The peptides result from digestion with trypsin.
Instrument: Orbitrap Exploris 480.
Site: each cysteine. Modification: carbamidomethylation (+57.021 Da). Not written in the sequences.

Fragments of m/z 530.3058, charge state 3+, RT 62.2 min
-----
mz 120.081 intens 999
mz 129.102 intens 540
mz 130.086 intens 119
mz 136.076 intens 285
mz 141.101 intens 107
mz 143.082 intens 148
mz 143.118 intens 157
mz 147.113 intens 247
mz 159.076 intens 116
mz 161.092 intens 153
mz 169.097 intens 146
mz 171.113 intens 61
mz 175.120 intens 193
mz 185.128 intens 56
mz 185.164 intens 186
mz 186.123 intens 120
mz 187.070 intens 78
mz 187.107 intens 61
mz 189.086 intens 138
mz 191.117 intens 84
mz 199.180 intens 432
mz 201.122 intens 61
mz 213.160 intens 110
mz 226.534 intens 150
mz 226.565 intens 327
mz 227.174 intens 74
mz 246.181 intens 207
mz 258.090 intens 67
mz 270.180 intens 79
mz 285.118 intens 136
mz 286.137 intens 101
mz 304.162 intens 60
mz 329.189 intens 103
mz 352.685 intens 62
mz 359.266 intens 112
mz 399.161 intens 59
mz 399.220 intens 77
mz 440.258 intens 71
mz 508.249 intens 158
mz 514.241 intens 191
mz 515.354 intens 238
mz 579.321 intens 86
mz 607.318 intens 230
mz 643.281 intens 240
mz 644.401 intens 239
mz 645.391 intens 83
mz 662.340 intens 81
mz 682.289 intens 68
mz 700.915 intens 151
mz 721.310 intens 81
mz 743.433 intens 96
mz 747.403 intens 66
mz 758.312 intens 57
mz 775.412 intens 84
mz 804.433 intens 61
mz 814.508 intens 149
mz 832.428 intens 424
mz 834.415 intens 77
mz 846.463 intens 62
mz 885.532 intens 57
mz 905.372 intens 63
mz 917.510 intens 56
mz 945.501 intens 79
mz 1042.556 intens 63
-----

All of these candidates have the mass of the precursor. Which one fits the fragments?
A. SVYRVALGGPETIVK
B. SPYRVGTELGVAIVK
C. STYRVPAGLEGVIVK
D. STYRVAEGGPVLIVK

Select C (STYRVPAGLEGVIVK). Matched ions (b and y): 5 for A, 3 for B, 16 for C and 8 for D.

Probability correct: 99%
Peak identities: 129.10 is y1-H2O; 130.09 is y1-NH3; 136.08 is immonium Y; 147.11 is y1; 161.09 is a2; 189.09 is b2; 246.18 is y2; 270.18 is internal-GVI; 286.14 is internal-EGV; 304.16 is b5(2+); 352.69 is b6(2+); 359.27 is y3; 399.22 is internal-LEGV; 508.25 is b4; 515.35 is y5; 579.32 is a5; 607.32 is b5; 644.40 is y6; 700.92 is y13(2+); 775.41 is b7; 804.43 is a8; 814.51 is y8; 832.43 is b8; 885.53 is y9; 945.50 is b9